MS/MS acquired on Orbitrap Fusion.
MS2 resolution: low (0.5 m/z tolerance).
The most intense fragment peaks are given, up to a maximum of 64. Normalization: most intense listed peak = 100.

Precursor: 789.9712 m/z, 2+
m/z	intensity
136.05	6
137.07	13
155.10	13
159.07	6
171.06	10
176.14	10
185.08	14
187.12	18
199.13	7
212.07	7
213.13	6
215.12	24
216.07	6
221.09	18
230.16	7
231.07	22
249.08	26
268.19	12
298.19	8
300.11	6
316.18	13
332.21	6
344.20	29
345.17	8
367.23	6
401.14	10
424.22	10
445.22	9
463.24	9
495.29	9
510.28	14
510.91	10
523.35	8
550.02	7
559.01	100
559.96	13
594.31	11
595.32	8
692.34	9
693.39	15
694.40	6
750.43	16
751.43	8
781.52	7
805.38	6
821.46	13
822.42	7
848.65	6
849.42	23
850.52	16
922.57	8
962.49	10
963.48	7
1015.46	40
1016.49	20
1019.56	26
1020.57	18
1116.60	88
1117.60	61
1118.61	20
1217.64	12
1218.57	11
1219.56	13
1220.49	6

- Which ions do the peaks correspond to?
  {"155.10": "y1 +K(+8)", "268.19": "y2 +L", "367.23": "y3 +V", "424.22": "y4 +G", "523.35": "y5 +V", "750.43": "y7 +QV", "821.46": "y8 +A", "922.57": "y9 +T", "1019.56": "y10 +P", "510.28": "y10++", "1116.60": "y11 +P", "559.01": "y11++", "1217.64": "y12 +T", "249.08": "b2 +FT", "463.24": "b4 +IT", "137.07": "y1-H2O", "231.07": "b2-H2O", "344.20": "b3-H2O", "445.22": "b4-H2O", "221.09": "a2", "751.43": "y7 iso1", "822.42": "y8 iso1", "1020.57": "y10 iso1", "1117.60": "y11 iso1", "1218.57": "y12 iso1"}

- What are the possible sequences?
  FTITPPTAQVVGVLK(+8)
Confidence: confident

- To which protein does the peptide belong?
  F-actin-capping protein subunit alpha-1 (CAPZA1, P52907), residues 179 to 193.

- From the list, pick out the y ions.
  y1, y2, y3, y4, y5, y7, y8, y9, y10, y11 and y12.

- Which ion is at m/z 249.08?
  The signal at m/z 249.08 is annotated b2: the first 2 residues (FT), charge 1+.

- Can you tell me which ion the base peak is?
  At m/z 559.01 the ion is y11++, which denotes the last 11 residues (PPTAQVVGVLK), charge 2+.